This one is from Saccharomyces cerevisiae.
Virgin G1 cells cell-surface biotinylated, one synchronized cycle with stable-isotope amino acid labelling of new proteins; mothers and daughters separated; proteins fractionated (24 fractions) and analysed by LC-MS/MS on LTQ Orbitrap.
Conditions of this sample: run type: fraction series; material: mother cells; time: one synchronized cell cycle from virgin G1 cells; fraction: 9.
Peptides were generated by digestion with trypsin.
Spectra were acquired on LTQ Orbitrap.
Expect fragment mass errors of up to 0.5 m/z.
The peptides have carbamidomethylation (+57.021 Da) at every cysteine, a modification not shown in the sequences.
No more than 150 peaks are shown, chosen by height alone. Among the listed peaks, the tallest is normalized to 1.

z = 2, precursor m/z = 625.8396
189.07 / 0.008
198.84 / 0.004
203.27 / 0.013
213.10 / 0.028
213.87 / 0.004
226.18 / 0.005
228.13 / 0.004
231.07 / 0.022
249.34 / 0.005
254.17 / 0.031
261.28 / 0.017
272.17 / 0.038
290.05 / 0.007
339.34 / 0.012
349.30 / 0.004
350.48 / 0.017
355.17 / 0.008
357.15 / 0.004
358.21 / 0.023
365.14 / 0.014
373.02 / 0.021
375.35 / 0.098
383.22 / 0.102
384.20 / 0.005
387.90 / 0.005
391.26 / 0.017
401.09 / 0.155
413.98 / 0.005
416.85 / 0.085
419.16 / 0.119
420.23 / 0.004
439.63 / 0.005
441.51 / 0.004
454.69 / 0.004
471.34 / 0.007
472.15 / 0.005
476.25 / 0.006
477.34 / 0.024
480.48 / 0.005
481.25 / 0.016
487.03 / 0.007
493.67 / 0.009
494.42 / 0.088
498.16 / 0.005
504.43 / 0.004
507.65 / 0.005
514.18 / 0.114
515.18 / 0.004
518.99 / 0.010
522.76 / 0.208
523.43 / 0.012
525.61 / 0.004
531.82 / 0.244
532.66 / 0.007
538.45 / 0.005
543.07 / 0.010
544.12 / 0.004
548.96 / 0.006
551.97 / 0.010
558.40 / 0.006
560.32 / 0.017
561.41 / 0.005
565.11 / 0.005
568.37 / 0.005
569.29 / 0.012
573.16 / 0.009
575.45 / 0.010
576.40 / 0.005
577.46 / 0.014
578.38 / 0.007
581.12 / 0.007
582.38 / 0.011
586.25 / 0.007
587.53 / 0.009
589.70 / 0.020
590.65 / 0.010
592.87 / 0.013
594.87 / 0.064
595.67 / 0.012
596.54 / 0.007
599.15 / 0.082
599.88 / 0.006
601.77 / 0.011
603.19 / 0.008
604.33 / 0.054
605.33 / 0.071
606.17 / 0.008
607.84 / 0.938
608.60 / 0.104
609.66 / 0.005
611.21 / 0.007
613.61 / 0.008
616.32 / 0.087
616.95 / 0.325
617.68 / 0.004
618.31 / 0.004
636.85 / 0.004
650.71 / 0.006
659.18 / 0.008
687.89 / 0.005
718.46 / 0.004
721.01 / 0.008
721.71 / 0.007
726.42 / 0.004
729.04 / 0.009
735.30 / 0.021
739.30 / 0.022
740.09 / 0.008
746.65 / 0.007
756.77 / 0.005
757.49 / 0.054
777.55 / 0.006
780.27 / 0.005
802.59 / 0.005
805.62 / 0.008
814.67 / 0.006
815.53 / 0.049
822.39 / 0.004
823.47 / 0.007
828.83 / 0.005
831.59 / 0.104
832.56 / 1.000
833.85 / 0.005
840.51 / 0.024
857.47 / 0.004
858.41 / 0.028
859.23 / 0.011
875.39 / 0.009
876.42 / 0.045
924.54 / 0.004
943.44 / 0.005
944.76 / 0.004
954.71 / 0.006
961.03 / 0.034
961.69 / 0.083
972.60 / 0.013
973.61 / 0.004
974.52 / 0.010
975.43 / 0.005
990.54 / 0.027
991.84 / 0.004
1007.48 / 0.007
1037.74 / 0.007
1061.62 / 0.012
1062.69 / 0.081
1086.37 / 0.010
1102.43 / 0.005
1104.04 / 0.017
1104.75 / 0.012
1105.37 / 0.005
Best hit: STTEPIQLNNK[Label:13C(6)]
Estimated confidence: 99%
Alternatives: nothing close
Modifications: a heavy SILAC label on K11 | Calculated mass: 1249.6610 Da | Error: +2.9 ppm | Neutral mass: 1249.665 Da
Annotated peaks:
  272.17 b3-H2O
  416.85 y7 2+
  419.16 b4
  420.23 b4 isotope
  477.34 y4-NH3
  494.42 y4
  531.82 y9 2+
  605.33 y5-NH3
  606.17 y5-NH3 isotope
  616.95 p-H2O 2+
  757.49 b7
  815.53 y7-NH3
  832.56 y7
  961.69 y8
  1062.69 y9